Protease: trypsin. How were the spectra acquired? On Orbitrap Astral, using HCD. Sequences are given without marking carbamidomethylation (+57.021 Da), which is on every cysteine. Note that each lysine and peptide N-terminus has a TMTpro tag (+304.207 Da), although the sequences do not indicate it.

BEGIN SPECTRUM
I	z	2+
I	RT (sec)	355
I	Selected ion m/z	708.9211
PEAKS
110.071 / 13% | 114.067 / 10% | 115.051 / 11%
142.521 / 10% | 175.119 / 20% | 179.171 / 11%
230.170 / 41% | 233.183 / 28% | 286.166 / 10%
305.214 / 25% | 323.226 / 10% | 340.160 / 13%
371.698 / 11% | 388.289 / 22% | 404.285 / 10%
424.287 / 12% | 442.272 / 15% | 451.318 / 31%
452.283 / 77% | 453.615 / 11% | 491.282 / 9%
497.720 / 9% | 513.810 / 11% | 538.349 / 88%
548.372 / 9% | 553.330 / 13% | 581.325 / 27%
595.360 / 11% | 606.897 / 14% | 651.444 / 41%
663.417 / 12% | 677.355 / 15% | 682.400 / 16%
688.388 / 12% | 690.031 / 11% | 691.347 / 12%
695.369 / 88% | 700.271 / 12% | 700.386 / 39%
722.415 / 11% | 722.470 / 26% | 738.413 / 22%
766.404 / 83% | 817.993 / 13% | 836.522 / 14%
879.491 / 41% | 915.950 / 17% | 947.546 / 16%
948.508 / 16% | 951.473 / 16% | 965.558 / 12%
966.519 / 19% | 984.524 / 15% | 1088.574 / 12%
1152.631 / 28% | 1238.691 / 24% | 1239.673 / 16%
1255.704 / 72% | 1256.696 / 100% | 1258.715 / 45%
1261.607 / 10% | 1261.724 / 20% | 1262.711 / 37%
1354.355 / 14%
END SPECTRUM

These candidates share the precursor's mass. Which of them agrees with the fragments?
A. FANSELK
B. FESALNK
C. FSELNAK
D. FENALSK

FENALSK, labeled D. b and y ion matches: 4 for A, 6 for B, 4 for C and 12 for D.

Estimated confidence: almost certain
Peaks accounted for:
- 451.32: y1 +K
- 538.35: y2 +S
- 651.44: y3 +L
- 722.47: y4 +A
- 836.52: y5 +N
- 965.56: y6 +E
- 452.28: b1 +F
- 581.33: b2 +E
- 695.37: b3 +N
- 766.40: b4 +A
- 879.49: b5 +L
- 966.52: b6 +S
- 947.55: y6-H2O
- 677.36: b3-H2O
- 948.51: b6-H2O
- 424.29: a1
- 553.33: a2
- 738.41: a4
- 305.21: tag ion